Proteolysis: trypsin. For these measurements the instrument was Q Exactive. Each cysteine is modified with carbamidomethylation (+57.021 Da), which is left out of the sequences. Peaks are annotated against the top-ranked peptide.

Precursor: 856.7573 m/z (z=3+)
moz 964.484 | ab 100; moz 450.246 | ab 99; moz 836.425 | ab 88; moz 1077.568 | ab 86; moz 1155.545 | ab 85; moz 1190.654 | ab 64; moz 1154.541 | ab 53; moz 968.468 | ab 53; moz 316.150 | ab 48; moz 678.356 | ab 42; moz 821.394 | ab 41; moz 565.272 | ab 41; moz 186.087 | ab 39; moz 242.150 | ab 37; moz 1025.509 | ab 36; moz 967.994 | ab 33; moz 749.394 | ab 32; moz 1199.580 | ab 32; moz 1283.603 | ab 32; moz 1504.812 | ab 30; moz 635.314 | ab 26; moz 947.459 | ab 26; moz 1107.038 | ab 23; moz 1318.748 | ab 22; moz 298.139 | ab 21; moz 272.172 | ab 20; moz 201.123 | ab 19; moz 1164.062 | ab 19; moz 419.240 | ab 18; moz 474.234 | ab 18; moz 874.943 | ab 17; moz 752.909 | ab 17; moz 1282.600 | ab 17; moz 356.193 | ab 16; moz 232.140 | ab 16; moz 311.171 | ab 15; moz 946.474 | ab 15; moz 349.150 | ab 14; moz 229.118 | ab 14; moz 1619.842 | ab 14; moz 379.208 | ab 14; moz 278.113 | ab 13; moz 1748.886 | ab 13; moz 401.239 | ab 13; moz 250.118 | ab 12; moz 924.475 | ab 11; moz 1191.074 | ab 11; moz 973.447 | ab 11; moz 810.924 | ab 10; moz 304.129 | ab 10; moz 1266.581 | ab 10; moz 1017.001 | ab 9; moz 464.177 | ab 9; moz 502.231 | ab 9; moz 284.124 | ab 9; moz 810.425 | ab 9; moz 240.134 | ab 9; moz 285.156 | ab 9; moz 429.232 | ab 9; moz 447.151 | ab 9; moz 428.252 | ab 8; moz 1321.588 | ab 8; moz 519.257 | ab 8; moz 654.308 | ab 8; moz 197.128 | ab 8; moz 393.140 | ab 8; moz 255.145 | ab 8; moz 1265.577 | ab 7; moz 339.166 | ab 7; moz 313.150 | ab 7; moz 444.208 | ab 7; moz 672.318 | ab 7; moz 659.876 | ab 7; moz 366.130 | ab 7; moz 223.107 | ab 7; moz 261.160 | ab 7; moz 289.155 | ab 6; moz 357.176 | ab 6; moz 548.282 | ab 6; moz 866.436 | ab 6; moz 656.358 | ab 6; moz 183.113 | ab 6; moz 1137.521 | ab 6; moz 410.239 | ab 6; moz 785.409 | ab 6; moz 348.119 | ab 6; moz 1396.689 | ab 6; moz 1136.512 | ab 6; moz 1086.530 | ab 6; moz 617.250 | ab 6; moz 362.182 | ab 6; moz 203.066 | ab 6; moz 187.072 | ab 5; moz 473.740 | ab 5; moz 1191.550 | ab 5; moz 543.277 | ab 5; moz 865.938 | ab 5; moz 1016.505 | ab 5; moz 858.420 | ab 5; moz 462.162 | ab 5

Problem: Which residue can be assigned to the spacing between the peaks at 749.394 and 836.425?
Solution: Here the gap is 87.031, a match for serine (S) with its residue mass of 87.032.

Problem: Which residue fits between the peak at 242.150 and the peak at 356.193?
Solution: gap=114.043; residue=asparagine (N); residue mass=114.043

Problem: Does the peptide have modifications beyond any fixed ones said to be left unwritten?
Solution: No modification to report.

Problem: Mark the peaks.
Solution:
- y2 +GR, 232.140
- y3 +F, 379.208
- y4 +A, 450.246
- y5 +D, 565.272
- y6 +L, 678.356
- y7 +A, 749.394
- y8 +S, 836.425
- y9 +Q, 964.484
- y10 +I, 1077.568
- y11 +L, 1190.654
- y12 +K, 1318.748
- y12++, 659.876
- y14 +GE, 1504.812
- y14++, 752.909
- y15 +D, 1619.842
- y15++, 810.425
- y16 +E, 1748.886
- y16++, 874.943
- y17++ +V, 924.475
- y18++ +S, 967.994
- y19++ +D, 1025.509
- y20++ +Y, 1107.038
- y21++ +N, 1164.062
- y22++ +A, 1199.580
- b3 +AVA, 242.150
- b4 +N, 356.193
- b5 +Y, 519.257
- y3-NH3, 362.182
- y9-H2O, 946.474
- y9-NH3, 947.459
- y9-H2O++, 473.740
- y9-NH3++, 474.234
- y16-H2O++, 865.938
- y16-NH3++, 866.436
- y19-H2O++, 1016.505
- y19-NH3++, 1017.001
- y21-NH3++, 1155.545
- y22-NH3++, 1191.074
- b4-NH3, 339.166
- b5-NH3, 502.231
- b6-NH3, 617.250
- b21-H2O++, 1086.530
- internal AN, 186.087
- internal GE, 187.072
- internal VE-CO, 201.123
- internal DS, 203.066
- internal VE, 229.118
- internal NY-CO, 250.118
- internal NY, 278.113
- internal VAN, 285.156
- internal SVE-H2O, 298.139
- internal SVE, 316.150
- internal YDS-H2O, 348.119
- internal ANY, 349.150
- internal YDS, 366.130
- internal NYD, 393.140
- internal GEKL, 428.252
- internal ANYD, 464.177
- y15++ isotope, 810.924

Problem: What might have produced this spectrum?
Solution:
1. AVANYDSVEDGEKLIQSALDAFGR	99%

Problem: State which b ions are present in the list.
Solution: b3, b4 and b5.

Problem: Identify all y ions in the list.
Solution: y2, y3, y4, y5, y6, y7, y8, y9, y10, y11, y12, y14, y15, y16, y17, y18, y19, y20, y21 and y22.